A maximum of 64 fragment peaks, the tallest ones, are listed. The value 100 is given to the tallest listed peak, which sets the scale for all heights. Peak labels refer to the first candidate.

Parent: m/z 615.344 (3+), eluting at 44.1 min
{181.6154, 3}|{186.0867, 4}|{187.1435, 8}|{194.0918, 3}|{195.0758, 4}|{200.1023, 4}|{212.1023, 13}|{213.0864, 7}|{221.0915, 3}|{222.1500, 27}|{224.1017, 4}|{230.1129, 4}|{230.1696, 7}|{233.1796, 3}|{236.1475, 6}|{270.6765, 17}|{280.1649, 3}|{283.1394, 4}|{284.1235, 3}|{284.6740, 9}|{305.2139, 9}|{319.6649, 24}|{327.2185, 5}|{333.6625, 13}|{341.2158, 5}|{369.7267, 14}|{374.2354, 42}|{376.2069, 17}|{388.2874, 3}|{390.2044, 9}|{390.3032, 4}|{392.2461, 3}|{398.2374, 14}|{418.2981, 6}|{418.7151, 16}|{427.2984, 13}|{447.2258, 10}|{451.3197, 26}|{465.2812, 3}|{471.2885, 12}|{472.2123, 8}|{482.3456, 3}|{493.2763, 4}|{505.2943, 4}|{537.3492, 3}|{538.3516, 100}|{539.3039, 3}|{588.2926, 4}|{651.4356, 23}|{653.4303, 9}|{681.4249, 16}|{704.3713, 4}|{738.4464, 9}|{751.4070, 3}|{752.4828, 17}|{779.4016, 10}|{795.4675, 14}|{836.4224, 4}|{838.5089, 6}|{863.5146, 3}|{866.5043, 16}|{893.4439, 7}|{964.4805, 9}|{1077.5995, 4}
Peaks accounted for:
- 538.3516: y2
- 451.3197: y1
- 651.4356: y3
- 752.4828: y4
- 866.5043: b7-H3PO4
- 681.4249: b4-H3PO4
- 795.4675: b6-H3PO4
- 212.1023: internal QT-H2O
- 471.2885: b2-H3PO4
- 779.4016: b4
- 305.2139: cleaved tag
- 964.4805: b7
- 738.4464: b5-H3PO4
- 472.2123: b1
- 893.4439: b6
- 200.1023: internal AQ
- 836.4224: b5
- 493.2763: internal PPLGGA
- 186.0867: internal GGA
- 230.1129: internal QT
- 751.4070: a4
- 863.5146: y5-NH3
Proposed peptide: (tmtpro)-S(ph)PPLGGAQTISK(tmtpro) (99%)
Mods: a TMTpro tag on the N-terminus, phosphorylation on S1 and a TMTpro tag on K12
Molecular formula: C66[13C]14H137N16[15N]4O26P
Matched intensity: 47%
Bond coverage: 9 of 11
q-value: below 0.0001
From protein: Friend leukemia integration 1 transcription factor (FLI1, Q01543)
Species: Homo sapiens
Neutral mass: 1843.010 Da
Order not shown by the fragments: P2-L4

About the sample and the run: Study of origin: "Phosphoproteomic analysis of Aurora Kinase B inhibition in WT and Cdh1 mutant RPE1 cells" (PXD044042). Sample source (organism): Homo sapiens. The study asks how inhibition of Aurora kinase B with barasertib changes protein phosphorylation in wild-type and Cdh1 mutant RPE1 cells. Conditions were multiplexed with TMT16 labelling, and phosphopeptides were enriched and analysed; both runs hold the pooled labelled mix. Sample details: strain: RPE1; material: cells; tmt mix: wild type and Cdh1 mutant, barasertib and untreated. Proteins were cut into peptides with trypsin. Measured on Orbitrap Eclipse (HCD).